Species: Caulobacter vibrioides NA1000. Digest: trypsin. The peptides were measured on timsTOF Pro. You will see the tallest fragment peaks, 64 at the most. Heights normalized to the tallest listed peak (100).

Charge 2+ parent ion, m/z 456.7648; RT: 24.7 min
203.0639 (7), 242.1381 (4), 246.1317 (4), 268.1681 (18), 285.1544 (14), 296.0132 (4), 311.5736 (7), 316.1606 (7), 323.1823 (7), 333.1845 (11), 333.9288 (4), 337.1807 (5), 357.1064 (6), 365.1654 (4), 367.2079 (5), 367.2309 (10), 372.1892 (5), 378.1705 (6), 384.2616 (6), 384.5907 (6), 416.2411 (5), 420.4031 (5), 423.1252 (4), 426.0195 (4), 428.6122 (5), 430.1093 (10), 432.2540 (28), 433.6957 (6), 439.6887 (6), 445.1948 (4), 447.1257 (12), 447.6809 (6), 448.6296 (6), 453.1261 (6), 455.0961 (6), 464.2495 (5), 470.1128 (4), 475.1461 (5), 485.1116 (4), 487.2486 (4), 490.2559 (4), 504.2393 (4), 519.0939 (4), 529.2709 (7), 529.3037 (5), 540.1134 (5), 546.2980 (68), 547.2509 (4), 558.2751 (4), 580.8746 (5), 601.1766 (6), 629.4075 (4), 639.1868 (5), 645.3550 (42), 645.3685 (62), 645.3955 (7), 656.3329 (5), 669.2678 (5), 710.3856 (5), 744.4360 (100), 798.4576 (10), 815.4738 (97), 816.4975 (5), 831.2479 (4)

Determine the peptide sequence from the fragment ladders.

The neutral mass of the precursor (m/z 456.7648, 2+) is 911.515 Da.

With water plus a proton (19.018) as the starting point, the y ladder from the C-terminus reads:
y? 333.1845: +314.1667 = a gap (could be K + W, in either order)
y? 432.2540: +99.0695 = V
y? 546.2980: +114.0440 = N
y? 645.3685: +99.0705 = V
y? 744.4360: +99.0675 = V
y? 815.4738: +71.0378 = A
Spacing between the final y ion and MH+: 97.05 = P

b ladder, read from the N-terminal end, beginning with a proton (1.007):
b? 268.1681: +267.1608 = residues left unassigned
b? 367.2309: +99.0628 = V

Reading, N- to C-terminus: PAVVNV<314.1667> (unresolved stretches are given as masses).

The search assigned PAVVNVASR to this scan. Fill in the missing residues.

ASR weighs 314.170, for the gap of 314.1667.
The peptide's calculated mass is 911.519 Da.

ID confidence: 99%
Matched peaks:
268.1681	b3+
285.1544	internal NVA
316.1606	y3-NH3+
323.1823	y6++
333.1845	y3+
367.2309	b4+
372.1892	internal NVAS
432.2540	y4+
464.2495	b5-NH3+
529.2709	y5-NH3+
546.2980	y5+
645.3685	y6+
744.4360	y7+
798.4576	y8-NH3+
815.4738	y8+